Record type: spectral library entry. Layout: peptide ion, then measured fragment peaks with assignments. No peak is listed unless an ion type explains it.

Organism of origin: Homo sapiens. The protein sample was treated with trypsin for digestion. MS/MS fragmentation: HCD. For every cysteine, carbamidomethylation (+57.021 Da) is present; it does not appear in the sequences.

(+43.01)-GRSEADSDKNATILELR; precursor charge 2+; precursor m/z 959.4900
158.091 4 y(1)-NH3
175.119 22 y(1)
243.133 1 int(LE)
257.135 6 b(2)
271.176 4 y(2)-NH3
288.202 36 y(2)
417.245 4 y(3)
456.181 3 b(4)-NH3
473.210 7 b(4)
513.302 1 y(4)-NH3
530.328 3 y(4)
544.248 4 b(5)
629.273 1 b(12)-H2O(2+)
642.245 14 b(6)-NH3
643.413 1 y(5)
659.272 37 b(6)
744.457 3 y(6)
815.498 3 y(7)
844.302 11 b(8)-NH3
861.328 21 b(8)
950.473 11 parent-H2O(2+)
950.970 100 parent-NH3(2+)
1040.605 2 y(9)-NH3
1057.635 34 y(9)
1259.694 31 y(11)
1357.699 3 y(12)-NH3
1374.724 1 y(12)
1445.744 5 y(13)
1613.733 5 b(15)-NH3
1630.753 4 b(15)
1661.821 3 y(15)
Posterior probability: 90%

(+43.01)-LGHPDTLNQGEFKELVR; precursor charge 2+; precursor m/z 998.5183
167.093 38 int(GH-CO)
175.119 22 y(1)
195.088 15 int(GH)
213.087 8 int(PD)
235.119 5 int(HP)
274.187 5 y(2)
314.136 8 int(PDT)
323.183 54 a(3)
351.178 51 b(3)
387.271 14 y(3)
516.312 10 y(4)
541.263 3 int(PDTLN)
563.261 6 b(5)
644.409 6 y(5)
646.300 2 b(6)-H2O
717.390 5 y(12)(2+)
717.894 7 y(12)(2+) isotope
791.480 11 y(6)
814.423 2 y(14)-H2O(2+)
814.923 14 y(14)-NH3(2+)
823.429 29 y(14)(2+)
823.932 36 y(14)(2+) isotope
882.958 6 y(15)-H2O(2+)
883.453 10 y(15)-NH3(2+)
891.959 6 y(15)(2+)
892.466 9 y(15)(2+) isotope
977.530 43 y(8)
989.992 5 parent-NH3(2+)
990.498 12 parent-NH3(2+) isotope
1088.587 2 y(9)-NH3
1105.606 11 y(9)
1202.625 5 y(10)-NH3
1219.644 28 y(10)
1332.727 13 y(11)
1433.776 25 y(12)
1548.798 10 y(13)
1628.833 16 y(14)-NH3
1645.860 91 y(14)
1646.859 100 y(14) isotope
Posterior probability: 99%

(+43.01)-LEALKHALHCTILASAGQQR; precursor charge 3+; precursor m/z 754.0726
175.119 13 y(1)
185.129 10 int(AL)
215.139 25 int(TI)
298.212 10 int(ILA)
314.171 28 int(EAL)
488.258 29 y(4)
528.802 10 b(9)(2+)
559.294 24 y(5)
608.814 8 b(10)(2+)
609.318 10 b(10)(2+) isotope
646.326 62 y(6)
650.333 19 b(11)-H2O(2+)
650.833 24 b(11)-NH3(2+)
659.343 20 b(11)(2+)
671.342 11 y(12)(2+)
706.878 12 b(12)-H2O(2+)
715.886 13 b(12)(2+)
717.363 93 y(7)
830.447 100 y(8)
831.926 18 y(15)(2+)
895.967 8 y(16)(2+)
896.476 10 y(16)(2+) isotope
943.527 28 y(9)
988.032 7 y(18)(2+)
1044.581 28 y(10)
1204.610 22 y(11)
Posterior probability: 90%
Other contenders: LEALK(+43.01)HALHCTILASAGQQR [10%]